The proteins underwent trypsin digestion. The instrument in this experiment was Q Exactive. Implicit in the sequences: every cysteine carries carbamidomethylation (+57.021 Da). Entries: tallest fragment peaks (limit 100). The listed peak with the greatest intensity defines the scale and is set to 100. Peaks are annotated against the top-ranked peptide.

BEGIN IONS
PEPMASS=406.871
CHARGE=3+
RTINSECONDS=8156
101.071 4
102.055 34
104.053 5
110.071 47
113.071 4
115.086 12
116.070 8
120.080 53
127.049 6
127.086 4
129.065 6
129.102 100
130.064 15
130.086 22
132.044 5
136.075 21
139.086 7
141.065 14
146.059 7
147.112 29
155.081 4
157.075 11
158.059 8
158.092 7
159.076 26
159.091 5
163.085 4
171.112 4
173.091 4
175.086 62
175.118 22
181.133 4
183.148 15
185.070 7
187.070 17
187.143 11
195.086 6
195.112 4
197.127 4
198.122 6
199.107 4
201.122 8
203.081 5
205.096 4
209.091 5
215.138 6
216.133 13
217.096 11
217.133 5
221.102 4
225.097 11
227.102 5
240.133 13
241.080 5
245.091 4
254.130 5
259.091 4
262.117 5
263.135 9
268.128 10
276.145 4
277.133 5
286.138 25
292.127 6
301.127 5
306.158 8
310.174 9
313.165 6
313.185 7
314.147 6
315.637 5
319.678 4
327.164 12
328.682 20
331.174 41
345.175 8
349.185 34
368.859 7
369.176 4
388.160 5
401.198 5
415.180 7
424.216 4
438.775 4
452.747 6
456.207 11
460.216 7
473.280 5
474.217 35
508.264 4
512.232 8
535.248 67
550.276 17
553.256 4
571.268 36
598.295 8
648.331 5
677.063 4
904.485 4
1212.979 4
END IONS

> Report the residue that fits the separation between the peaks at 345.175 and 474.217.
It works out to 129.042, which fits glutamate (E) (residue mass 129.043).

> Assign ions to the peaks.
- y1, 147.112
- y2, 349.185
- y4, 535.248
- y4^2, 268.128
- y5, 648.331
- b2, 216.133
- b3, 345.175
- b3^2, 173.091
- b4, 474.217
- b5, 571.268
- b5^2, 286.138
- y1-18, 129.102
- y1-17, 130.086
- y2-18, 331.174
- y3-18, 460.216
- b2-18, 198.122
- b2-17, 199.107
- b3-18, 327.164
- b4-18, 456.207
- b5-18, 553.256
- b5-18^2, 277.133
- parent-17^3, 401.198
- imm E, 102.055
- imm W, 159.091

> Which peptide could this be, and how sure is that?
SKEEPIGEW(+15.99)K (90%)

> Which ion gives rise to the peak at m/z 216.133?
For m/z 216.133, the assignment is b2: the first 2 residues (SK), charge 1+.

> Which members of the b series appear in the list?
b2, b3, b4 and b5.

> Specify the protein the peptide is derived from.
Bm3908 (Bm3908, A0A0H5SA23), residues 482 to 491; the same sequence is also encoded elsewhere (other genes: 1).

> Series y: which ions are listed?
y1, y2, y4 and y5.